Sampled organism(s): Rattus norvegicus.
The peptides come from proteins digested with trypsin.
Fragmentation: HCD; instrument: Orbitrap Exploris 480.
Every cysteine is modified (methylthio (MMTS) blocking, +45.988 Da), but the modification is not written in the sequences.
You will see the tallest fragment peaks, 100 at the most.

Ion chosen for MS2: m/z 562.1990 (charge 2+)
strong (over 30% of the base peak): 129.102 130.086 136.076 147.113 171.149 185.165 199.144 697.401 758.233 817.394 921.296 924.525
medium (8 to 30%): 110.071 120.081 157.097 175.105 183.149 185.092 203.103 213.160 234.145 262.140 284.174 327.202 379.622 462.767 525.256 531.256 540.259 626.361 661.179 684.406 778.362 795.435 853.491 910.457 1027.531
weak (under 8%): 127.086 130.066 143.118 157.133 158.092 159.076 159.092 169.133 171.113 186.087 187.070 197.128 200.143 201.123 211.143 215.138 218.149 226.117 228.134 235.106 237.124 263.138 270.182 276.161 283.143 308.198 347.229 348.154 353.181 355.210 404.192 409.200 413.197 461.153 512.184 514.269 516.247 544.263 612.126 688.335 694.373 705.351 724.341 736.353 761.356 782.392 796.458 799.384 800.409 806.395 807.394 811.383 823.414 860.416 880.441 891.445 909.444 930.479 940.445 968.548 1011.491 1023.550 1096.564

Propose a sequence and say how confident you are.
TTYPCSCEK
Probability correct: 99%

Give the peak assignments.
147.11  y1
512.18  y4
661.18  y5
758.23  y6
379.62  y6 2+
921.30  y7
461.15  y7 2+
203.10  b2
129.10  y1-H2O
130.09  y1-NH3
185.09  b2-H2O
348.15  b3-H2O
175.11  a2
612.13  int. PCSCE
136.08  Y immonium

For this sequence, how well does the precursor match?
The calculated m/z equals 562.2000; accordingly, the error equals -1.7 ppm.

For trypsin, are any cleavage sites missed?
None present.

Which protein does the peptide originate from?
CD82 antigen (Cd82, O70352), residues 170 to 178.

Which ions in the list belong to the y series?
y1, y4, y5, y6 and y7.